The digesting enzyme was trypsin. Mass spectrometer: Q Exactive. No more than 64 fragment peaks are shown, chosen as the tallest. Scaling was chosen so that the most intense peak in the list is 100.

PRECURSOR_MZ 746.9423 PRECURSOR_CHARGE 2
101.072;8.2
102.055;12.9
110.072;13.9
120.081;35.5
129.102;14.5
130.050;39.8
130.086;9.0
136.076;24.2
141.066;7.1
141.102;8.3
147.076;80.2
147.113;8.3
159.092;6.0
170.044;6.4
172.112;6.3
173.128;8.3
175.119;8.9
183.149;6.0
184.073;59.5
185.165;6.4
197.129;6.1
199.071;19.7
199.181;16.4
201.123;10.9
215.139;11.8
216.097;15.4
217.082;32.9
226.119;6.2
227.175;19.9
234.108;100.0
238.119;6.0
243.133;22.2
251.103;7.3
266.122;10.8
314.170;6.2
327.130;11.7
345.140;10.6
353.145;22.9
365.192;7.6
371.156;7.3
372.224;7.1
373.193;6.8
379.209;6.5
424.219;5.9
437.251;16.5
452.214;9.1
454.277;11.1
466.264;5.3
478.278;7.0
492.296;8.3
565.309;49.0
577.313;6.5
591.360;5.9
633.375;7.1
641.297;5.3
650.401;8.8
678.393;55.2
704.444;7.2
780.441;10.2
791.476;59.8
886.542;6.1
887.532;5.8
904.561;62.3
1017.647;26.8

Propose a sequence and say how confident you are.
* SIVHQIILLLESQ (prob. 99%)

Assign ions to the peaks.
234.108 → y2
147.076 → y1
904.561 → b8
791.476 → b7
678.393 → b6
565.309 → b5
130.050 → y1-NH3
217.082 → y2-NH3
1017.647 → b9
243.133 → LE internal
227.175 → II internal
437.251 → b4
199.181 → II-CO internal
216.097 → y2-H2O
110.072 → H immonium
102.055 → E immonium
215.139 → LE-CO internal
201.123 → b2
345.140 → y3-H2O
650.401 → a6
173.128 → a2
492.296 → HQII internal
101.072 → Q immonium
365.192 → VHQ internal
478.278 → IVHQ internal
379.209 → HQI internal
886.542 → b8-H2O
887.532 → b8-NH3